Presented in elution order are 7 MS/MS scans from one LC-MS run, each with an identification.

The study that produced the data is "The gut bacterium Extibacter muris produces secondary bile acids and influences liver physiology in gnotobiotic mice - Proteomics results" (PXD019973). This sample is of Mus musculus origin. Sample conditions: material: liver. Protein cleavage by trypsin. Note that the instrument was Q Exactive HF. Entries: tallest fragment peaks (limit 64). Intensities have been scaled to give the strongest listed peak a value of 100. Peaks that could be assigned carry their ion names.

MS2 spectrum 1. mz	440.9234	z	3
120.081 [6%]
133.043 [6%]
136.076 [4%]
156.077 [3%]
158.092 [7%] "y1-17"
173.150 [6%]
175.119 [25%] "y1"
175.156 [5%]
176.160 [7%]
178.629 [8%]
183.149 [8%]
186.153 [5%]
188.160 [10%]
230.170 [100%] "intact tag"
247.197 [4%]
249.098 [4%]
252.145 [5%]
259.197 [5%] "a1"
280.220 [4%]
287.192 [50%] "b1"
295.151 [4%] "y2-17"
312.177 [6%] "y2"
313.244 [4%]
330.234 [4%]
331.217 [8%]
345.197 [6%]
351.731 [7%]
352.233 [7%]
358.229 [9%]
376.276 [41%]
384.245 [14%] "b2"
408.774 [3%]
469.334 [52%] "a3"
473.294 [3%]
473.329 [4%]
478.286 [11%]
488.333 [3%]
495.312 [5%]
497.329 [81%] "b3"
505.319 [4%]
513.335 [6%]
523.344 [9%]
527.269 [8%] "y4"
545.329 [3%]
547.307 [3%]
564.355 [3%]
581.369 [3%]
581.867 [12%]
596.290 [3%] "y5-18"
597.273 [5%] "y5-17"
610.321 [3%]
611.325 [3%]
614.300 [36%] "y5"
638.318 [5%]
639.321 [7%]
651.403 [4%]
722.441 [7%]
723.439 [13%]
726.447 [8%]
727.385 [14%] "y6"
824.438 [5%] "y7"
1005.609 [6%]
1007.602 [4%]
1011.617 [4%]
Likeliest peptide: [TMT6plex]-GPLPLSSQHR (confidence 0.99)
Molecular formula: C55[13C]4H98N17[15N]O16; Matched intensity: 58%; Order not shown by the fragments: S7-Q8

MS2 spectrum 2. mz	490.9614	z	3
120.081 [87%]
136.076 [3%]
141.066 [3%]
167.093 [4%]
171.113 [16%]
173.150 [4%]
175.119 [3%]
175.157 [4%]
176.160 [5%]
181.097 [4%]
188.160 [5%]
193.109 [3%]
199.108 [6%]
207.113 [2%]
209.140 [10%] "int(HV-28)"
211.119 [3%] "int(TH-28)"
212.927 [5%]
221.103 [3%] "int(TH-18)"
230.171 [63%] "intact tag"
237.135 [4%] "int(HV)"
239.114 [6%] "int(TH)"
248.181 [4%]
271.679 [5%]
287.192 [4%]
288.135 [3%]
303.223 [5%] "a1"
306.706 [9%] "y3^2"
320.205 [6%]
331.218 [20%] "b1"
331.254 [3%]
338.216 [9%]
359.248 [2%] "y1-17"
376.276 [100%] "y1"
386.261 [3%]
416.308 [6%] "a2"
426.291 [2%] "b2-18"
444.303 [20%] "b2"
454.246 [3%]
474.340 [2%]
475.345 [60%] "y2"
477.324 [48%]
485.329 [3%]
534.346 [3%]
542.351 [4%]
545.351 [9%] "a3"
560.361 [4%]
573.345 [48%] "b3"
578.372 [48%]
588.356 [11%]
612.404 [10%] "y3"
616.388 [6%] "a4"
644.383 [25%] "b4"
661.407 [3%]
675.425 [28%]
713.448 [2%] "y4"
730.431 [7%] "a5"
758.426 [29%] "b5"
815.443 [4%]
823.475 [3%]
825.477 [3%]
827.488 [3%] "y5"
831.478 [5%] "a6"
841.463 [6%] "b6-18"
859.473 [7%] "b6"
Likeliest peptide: [TMT6plex]-TLEANTHVK[TMT6plex] (confidence 0.99)
Molecular formula: C59[13C]8H113N15[15N]2O19; Matched intensity: 57%; From protein: Tropomodulin-3 (Tmod3, Q9JHJ0); Order not shown by the fragments: none

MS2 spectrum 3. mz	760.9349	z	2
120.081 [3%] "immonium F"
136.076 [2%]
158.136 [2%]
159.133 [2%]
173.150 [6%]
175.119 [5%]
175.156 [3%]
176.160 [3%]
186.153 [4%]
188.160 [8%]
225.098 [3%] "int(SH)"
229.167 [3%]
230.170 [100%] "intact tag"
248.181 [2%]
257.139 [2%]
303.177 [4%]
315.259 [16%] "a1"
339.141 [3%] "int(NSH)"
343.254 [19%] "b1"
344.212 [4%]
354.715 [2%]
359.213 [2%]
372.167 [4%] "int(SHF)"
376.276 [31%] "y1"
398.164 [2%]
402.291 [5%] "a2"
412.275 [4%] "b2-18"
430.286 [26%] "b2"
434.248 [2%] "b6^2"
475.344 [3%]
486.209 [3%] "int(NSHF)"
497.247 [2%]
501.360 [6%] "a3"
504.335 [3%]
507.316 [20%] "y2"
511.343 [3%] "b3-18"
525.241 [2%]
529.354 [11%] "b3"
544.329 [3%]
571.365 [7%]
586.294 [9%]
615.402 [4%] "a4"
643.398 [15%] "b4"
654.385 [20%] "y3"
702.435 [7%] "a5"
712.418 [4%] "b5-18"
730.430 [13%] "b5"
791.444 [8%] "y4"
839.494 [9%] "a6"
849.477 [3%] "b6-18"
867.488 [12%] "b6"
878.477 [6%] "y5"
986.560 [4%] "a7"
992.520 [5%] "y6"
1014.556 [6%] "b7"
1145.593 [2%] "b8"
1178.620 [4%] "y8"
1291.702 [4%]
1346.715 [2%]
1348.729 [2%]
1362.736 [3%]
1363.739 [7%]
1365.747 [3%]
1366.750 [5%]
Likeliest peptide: [TMT6plex]-LSVNSHFMK[TMT6plex] (confidence 0.99)
Molecular formula: C63[13C]8H115N15[15N]2O17S; Matched intensity: 77%; From protein: Acyl carrier protein, mitochondrial (Ndufab1, Q9CR21); Order not shown by the fragments: none

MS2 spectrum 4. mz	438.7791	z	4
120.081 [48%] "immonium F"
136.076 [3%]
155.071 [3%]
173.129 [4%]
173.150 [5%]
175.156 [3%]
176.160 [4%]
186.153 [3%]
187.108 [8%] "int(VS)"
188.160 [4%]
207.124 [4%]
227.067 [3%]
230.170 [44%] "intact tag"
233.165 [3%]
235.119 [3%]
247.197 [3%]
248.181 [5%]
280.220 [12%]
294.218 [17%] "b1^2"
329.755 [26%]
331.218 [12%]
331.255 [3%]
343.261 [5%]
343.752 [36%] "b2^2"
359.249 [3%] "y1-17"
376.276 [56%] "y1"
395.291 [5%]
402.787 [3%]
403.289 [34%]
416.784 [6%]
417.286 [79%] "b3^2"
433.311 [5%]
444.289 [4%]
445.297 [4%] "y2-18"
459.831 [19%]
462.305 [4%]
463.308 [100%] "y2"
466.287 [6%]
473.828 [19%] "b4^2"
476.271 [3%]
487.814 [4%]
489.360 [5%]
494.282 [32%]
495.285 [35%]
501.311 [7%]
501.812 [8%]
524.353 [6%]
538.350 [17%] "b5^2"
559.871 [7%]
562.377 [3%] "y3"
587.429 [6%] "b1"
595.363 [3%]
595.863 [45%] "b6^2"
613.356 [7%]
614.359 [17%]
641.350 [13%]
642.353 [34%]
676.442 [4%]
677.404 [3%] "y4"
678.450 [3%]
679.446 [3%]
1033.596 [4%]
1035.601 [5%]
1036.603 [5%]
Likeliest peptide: [TMT6plex]-K[TMT6plex]VFIEDVSK[TMT6plex] (confidence 0.99)
Molecular formula: C73[13C]12H141N14[15N]3O21; Matched intensity: 55%; From protein: Argininosuccinate synthase (Ass1, P16460); Order not shown by the fragments: none

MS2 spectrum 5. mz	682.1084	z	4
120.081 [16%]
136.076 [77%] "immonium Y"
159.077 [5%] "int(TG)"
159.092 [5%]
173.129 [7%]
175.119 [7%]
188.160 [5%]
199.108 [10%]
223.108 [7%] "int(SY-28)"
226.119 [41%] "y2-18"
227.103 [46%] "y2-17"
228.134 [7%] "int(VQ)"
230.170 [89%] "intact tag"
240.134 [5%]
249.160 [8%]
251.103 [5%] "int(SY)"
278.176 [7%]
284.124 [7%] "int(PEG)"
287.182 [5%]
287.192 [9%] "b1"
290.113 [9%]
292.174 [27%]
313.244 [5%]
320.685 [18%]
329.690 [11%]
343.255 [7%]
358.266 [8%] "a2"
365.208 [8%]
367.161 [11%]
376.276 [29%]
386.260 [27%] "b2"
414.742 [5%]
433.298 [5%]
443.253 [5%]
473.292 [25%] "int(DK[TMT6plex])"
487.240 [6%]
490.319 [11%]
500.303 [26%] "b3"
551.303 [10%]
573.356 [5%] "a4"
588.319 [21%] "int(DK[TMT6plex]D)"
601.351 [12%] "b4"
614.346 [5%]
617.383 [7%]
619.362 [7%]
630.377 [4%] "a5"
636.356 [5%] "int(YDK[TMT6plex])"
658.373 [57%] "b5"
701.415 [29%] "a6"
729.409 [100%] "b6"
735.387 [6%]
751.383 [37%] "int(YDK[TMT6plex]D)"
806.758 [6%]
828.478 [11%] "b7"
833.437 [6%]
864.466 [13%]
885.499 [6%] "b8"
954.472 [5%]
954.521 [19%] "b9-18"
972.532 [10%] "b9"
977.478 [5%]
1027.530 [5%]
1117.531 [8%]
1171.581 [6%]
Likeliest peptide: [TMT6plex]-GVNTGAVGSYIYDK[TMT6plex]DPEGTVQP (confidence 0.90)
Molecular formula: C115[13C]8H191N27[15N]2O40; Matched intensity: 68%; From protein: Cysteine-rich protein 2 (Crip2, Q9DCT8); Order not shown by the fragments: Y10-P22

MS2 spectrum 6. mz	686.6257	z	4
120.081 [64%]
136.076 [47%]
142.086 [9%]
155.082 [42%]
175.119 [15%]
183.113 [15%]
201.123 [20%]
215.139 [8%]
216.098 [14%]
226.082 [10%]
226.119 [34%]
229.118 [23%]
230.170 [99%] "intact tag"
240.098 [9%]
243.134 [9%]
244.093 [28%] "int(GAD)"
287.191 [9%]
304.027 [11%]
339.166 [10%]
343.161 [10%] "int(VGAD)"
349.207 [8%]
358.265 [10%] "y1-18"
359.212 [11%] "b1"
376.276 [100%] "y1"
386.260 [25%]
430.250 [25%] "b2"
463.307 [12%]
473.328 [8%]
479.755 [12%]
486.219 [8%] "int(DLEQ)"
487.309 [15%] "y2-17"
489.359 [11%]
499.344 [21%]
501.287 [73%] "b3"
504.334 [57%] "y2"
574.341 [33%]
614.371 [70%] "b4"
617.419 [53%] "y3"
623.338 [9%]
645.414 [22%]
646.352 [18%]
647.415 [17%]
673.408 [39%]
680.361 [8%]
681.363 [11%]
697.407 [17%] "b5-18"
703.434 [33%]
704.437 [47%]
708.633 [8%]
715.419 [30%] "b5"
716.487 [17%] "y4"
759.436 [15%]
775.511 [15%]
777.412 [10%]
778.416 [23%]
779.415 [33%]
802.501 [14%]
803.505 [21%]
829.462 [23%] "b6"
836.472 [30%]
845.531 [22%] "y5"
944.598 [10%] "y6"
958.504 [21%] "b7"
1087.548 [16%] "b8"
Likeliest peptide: [TMT6plex]-EAALTNEEVGADLEQVEVLQK[TMT6plex] (confidence 0.99)
Molecular formula: C113[13C]8H201N27[15N]2O42; Matched intensity: 46%; From protein: Spectrin alpha chain, non-erythrocytic 1 (Sptan1, P16546); Order not shown by the fragments: V9-Q15

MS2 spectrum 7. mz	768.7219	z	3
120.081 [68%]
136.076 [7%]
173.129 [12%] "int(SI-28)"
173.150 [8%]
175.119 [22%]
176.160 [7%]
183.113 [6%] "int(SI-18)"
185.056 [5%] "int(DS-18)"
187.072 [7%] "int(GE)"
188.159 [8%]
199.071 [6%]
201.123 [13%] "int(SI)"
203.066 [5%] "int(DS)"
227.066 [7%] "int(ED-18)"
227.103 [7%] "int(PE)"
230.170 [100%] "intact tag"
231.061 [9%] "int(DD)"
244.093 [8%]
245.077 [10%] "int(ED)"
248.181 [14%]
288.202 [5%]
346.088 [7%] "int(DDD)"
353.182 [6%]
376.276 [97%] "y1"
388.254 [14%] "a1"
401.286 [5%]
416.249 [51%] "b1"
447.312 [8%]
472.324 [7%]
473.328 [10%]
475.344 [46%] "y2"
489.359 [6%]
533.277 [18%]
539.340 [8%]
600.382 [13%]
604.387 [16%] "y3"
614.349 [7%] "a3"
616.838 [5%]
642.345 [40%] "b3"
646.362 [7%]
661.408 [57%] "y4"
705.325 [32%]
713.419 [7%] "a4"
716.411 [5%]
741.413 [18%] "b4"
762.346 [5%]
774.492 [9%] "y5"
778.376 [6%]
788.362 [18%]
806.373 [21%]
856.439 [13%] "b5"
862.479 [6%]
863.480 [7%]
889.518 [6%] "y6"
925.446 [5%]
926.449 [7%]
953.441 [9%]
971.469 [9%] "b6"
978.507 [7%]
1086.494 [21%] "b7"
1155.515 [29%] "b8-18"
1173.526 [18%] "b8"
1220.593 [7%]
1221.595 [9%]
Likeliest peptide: [TMT6plex]-WPEVDDDSIEDLGEVK[TMT6plex] (confidence 0.90)
Molecular formula: C96[13C]8H160N20[15N]2O36; Matched intensity: 62%; From protein: Density-regulated protein (Denr, Q9CQJ6); Order not shown by the fragments: P2-E3, I9-E10